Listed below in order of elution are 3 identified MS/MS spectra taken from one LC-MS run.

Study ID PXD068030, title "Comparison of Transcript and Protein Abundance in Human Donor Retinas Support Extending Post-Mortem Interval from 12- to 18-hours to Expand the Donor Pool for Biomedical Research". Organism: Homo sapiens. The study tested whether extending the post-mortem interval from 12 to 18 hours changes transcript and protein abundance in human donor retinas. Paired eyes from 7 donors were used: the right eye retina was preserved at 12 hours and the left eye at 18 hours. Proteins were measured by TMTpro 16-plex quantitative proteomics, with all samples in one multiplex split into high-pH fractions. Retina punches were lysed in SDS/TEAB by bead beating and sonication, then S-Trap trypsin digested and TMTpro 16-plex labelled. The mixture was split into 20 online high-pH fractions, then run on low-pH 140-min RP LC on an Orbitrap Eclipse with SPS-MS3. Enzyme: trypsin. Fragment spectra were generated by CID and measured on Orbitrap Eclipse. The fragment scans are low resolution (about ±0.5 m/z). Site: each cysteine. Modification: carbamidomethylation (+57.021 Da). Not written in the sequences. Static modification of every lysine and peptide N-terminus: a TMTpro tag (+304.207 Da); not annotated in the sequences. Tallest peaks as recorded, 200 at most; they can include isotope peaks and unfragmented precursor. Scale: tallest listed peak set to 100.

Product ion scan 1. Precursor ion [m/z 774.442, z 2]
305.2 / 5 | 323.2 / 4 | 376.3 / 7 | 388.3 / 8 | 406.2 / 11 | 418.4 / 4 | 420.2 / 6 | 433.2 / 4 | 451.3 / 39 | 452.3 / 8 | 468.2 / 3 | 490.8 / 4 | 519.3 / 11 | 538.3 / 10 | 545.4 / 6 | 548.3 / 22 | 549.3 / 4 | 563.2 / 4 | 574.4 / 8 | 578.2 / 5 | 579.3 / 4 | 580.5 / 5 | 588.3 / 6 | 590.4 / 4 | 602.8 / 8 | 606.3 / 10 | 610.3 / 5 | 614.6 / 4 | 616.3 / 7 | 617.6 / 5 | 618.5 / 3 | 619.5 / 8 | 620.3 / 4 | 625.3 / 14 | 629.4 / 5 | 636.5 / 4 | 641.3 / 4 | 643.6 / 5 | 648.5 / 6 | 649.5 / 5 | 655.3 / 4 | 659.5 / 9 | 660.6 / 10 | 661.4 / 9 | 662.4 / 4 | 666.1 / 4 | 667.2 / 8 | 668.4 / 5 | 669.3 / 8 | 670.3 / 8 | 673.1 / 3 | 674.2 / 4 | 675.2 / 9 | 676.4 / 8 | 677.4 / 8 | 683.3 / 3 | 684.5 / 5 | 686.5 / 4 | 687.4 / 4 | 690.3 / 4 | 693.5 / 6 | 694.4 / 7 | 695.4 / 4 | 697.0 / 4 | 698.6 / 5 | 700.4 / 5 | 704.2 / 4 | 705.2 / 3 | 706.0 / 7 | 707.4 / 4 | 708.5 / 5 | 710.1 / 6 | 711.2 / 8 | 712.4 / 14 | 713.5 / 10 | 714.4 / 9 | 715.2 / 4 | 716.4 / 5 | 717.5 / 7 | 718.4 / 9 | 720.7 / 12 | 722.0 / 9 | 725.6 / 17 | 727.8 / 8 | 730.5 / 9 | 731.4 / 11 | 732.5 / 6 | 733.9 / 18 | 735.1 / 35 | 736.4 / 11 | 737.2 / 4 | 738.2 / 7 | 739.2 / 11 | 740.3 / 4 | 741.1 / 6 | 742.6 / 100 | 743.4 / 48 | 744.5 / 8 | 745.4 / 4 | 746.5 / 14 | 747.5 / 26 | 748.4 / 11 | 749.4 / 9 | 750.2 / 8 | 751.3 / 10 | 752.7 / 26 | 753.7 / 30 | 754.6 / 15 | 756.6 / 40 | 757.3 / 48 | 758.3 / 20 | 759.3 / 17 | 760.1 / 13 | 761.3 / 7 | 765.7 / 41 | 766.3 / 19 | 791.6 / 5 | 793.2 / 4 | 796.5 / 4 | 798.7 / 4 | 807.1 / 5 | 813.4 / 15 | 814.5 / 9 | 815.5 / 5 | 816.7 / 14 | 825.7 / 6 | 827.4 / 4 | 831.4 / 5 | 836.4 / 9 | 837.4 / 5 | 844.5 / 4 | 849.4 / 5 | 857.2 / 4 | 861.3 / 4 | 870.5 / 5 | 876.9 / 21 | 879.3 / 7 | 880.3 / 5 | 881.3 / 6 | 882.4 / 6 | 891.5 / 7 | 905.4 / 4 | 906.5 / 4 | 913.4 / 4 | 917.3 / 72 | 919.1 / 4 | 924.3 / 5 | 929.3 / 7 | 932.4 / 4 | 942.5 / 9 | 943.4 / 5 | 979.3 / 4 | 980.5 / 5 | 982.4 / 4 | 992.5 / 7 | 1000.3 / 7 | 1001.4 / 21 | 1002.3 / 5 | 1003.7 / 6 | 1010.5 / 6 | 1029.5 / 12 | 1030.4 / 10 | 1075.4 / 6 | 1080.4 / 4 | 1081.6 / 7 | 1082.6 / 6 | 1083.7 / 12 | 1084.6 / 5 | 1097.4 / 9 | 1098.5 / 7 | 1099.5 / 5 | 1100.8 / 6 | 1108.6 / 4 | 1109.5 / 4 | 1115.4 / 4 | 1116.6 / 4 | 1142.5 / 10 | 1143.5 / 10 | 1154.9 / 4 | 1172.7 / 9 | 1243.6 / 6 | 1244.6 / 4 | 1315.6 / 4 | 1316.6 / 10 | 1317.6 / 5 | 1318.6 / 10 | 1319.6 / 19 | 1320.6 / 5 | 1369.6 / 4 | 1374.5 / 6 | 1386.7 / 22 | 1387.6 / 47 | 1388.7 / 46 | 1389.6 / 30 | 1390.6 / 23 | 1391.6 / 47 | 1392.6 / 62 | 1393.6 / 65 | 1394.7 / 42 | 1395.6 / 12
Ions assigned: 451.3 is y1 +K, 538.3 is y2 +S, 625.3 is y3 +S, 712.4 is y4 +S, 813.4 is y5 +T, 942.5 is y6 +E, 1029.5 is y7 +S, 1142.5 is y8 +L, 406.2 is b1 +T, 519.3 is b2 +L, 606.3 is b3 +S, 836.4 is b5 +ET, 1010.5 is b7 +SS, 1097.4 is b8 +S, 694.4 is y4-H2O, 588.3 is b3-H2O, 717.5 is b4-H2O, 992.5 is b7-H2O, 765.7 is p-H2O²⁺, 452.3 is y1 13C, 814.5 is y5 13C, 837.4 is b5 13C, 943.4 is y6 13C, 1098.5 is b8 13C
Proposed peptides:
#1 TLSETSSSK	90%
Taxon: Homo sapiens

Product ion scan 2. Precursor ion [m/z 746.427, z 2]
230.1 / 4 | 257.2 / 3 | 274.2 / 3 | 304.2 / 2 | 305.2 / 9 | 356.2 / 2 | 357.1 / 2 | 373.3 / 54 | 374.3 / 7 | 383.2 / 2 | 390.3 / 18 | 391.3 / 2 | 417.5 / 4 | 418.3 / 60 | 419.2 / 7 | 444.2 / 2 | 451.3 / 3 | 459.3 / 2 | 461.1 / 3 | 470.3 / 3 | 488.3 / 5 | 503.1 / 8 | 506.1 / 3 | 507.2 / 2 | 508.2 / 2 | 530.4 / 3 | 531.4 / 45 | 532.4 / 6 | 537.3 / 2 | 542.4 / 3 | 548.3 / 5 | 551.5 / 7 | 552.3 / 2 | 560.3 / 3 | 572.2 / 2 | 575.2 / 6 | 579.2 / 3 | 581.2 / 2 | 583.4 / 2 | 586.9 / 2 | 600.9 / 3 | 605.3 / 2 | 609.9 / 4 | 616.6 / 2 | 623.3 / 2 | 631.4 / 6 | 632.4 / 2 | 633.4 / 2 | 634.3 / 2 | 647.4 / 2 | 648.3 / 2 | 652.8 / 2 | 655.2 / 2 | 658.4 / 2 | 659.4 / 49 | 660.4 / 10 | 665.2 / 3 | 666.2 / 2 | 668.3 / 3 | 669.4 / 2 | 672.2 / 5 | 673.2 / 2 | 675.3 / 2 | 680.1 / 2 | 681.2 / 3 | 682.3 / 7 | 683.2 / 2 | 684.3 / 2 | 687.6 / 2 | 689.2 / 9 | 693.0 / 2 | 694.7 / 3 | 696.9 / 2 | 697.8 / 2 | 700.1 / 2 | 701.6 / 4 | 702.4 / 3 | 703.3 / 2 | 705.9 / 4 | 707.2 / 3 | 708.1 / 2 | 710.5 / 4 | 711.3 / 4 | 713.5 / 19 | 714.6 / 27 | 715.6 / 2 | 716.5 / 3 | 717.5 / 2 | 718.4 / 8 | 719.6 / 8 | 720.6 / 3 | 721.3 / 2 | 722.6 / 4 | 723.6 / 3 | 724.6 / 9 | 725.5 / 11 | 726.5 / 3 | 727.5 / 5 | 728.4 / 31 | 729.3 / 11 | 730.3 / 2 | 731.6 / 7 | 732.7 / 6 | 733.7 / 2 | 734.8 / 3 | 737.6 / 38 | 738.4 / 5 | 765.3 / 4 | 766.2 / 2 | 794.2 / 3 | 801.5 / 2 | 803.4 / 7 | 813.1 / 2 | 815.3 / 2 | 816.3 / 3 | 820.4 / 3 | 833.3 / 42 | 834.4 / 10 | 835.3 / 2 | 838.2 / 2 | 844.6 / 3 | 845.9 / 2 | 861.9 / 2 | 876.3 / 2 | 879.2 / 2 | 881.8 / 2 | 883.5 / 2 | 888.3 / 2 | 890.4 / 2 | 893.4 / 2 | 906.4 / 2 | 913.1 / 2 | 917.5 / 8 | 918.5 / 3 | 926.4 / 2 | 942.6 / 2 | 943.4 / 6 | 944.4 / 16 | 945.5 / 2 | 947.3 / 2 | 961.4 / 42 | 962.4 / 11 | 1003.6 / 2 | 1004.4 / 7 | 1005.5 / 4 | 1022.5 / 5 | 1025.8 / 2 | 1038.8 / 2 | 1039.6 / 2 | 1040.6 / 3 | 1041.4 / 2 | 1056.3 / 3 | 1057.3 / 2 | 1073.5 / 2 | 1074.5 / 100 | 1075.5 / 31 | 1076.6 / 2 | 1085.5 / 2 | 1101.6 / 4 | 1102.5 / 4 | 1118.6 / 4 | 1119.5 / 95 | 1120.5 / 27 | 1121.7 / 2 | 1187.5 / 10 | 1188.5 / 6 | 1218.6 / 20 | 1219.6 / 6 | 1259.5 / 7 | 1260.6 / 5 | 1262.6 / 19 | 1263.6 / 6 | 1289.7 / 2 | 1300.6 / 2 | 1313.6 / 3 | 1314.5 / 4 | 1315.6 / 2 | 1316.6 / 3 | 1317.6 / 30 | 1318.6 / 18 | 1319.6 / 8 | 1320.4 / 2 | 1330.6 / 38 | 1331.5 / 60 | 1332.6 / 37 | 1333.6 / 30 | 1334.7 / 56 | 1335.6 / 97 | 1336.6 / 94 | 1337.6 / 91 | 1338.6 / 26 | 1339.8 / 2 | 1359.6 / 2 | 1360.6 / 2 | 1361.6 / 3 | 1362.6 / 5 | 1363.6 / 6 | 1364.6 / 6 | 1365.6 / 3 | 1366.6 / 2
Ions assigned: 373.3 is y3 +VVR, 488.3 is y4 +D, 575.2 is y5 +S, 689.2 is y6 +N, 833.3 is y8 +SG, 961.4 is y9 +Q, 1074.5 is y10 +L, 418.3 is b1 +L, 531.4 is b2 +L, 659.4 is b3 +Q, 803.4 is b5 +SG, 917.5 is b6 +N, 1004.4 is b7 +S, 1119.5 is b8 +D, 1218.6 is b9 +V, 1317.6 is b10 +V, 356.2 is y3-NH3, 816.3 is y8-NH3, 943.4 is y9-H2O, 944.4 is y9-NH3, 728.4 is b4-H2O, 1102.5 is b8-NH3, 390.3 is a1, 631.4 is a3, 718.4 is a4, 737.6 is p-H2O²⁺, 374.3 is y3 13C, 419.2 is b1 13C, 532.4 is b2 13C, 660.4 is b3 13C, 834.4 is y8 13C, 918.5 is b6 13C, 945.5 is y9-NH3 13C, 962.4 is y9 13C, 1005.5 is b7 13C, 1075.5 is y10 13C, 1120.5 is b8 13C, 1219.6 is b9 13C, 1318.6 is b10 13C
Proposed peptides:
#1 LLQSGNSDVVR	99%
Taxon: Homo sapiens

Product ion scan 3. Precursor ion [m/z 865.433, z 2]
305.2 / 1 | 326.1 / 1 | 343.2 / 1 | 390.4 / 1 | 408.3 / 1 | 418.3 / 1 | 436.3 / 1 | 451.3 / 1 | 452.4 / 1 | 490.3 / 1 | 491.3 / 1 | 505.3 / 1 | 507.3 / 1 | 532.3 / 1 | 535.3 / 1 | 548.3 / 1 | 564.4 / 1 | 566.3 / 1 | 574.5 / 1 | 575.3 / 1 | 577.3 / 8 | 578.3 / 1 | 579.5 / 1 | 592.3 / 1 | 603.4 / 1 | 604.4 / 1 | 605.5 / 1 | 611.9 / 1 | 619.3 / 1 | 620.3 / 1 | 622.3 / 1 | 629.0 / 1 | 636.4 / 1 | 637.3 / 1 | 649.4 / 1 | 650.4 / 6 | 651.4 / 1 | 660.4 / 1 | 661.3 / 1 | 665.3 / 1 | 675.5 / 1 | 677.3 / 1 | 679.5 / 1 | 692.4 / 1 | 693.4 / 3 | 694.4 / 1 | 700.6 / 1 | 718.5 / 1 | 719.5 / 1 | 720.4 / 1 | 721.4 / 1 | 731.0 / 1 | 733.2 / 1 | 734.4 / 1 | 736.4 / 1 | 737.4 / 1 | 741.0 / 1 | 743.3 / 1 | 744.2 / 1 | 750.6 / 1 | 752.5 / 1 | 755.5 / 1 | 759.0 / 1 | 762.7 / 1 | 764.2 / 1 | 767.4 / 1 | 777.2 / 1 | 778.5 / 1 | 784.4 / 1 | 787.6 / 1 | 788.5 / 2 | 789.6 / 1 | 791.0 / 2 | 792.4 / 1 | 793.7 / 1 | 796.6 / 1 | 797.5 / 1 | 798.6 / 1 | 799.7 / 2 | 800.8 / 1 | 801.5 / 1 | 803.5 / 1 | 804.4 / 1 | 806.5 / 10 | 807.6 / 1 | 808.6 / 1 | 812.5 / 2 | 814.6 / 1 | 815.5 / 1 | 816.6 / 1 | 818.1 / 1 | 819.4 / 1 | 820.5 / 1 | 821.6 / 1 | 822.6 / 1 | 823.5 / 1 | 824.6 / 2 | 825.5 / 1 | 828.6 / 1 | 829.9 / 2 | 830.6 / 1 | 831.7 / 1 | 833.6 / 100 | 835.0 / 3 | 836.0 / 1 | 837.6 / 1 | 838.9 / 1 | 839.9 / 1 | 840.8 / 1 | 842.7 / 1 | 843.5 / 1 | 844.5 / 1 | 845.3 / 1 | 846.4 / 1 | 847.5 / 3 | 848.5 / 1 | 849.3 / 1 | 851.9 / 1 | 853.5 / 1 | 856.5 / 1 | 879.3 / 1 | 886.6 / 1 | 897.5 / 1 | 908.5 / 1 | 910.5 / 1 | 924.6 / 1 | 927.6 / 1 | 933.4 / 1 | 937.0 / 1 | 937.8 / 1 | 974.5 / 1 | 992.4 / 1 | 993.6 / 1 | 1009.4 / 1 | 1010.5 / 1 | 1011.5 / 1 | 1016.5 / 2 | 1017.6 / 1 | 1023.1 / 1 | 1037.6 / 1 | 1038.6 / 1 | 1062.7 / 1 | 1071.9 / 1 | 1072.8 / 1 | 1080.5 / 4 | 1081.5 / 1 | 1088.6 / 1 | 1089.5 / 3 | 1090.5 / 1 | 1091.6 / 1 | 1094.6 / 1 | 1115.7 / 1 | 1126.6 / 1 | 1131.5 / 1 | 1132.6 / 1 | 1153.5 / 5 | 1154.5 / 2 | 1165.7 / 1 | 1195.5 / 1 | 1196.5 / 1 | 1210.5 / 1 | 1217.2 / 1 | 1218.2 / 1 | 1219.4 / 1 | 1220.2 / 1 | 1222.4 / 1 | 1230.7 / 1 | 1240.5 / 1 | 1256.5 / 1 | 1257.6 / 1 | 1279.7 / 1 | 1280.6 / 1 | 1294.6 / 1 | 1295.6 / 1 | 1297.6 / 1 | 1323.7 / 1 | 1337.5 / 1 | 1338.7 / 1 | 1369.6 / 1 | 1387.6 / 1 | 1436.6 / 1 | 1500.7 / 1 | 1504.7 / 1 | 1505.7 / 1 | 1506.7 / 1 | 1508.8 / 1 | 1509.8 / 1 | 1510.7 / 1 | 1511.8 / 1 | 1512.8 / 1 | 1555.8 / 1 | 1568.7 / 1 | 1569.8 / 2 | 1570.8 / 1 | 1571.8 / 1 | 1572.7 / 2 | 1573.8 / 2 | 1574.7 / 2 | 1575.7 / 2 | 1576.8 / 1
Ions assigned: 577.3 is y5, 1080.5 is y9, 650.4 is b3 +MVD, 1153.5 is b7, 578.3 is y5 13C, 651.4 is b3 13C, 1081.5 is y9 13C, 1154.5 is b7 13C
Proposed peptides:
#1 MVDM(+15.99)LQDSFPAR	90%
Taxon: Homo sapiens